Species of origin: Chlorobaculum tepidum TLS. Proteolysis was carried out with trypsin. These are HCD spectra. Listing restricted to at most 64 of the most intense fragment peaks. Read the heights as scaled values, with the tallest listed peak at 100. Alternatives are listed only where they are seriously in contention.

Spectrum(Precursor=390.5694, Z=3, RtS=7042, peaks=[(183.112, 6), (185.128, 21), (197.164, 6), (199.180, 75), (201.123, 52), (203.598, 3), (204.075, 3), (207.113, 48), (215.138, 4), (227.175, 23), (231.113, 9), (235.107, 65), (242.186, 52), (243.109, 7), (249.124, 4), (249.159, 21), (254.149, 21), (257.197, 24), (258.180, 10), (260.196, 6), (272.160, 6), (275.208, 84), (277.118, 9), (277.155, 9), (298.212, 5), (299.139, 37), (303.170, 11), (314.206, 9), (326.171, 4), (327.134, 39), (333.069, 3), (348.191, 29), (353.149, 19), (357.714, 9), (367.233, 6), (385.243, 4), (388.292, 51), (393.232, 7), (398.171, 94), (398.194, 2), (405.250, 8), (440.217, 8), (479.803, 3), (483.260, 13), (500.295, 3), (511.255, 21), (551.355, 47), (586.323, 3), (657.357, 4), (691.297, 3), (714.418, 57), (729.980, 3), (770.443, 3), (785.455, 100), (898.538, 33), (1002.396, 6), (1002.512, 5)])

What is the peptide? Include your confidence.
#1 ASLIAYYLKK | 98%

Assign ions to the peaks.
| m/z | ion |
|---|---|
| 254.149 | b3-H2O |
| 257.197 | y2-H2O |
| 258.180 | y2-NH3 |
| 272.160 | b3 |
| 275.208 | y2 |
| 298.212 | internal-LIA |
| 314.206 | internal-SLI |
| 348.191 | internal-IAY |
| 357.714 | y5(2+) |
| 367.233 | b4-H2O |
| 385.243 | b4 |
| 388.292 | y3 |
| 393.232 | y6(2+) |
| 398.171 | internal-AYY |
| 405.250 | internal-YLK |
| 440.217 | internal-YYL |
| 511.255 | internal-IAYY |
| 551.355 | y4 |
| 714.418 | y5 |
| 785.455 | y6 |
| 898.538 | y7 |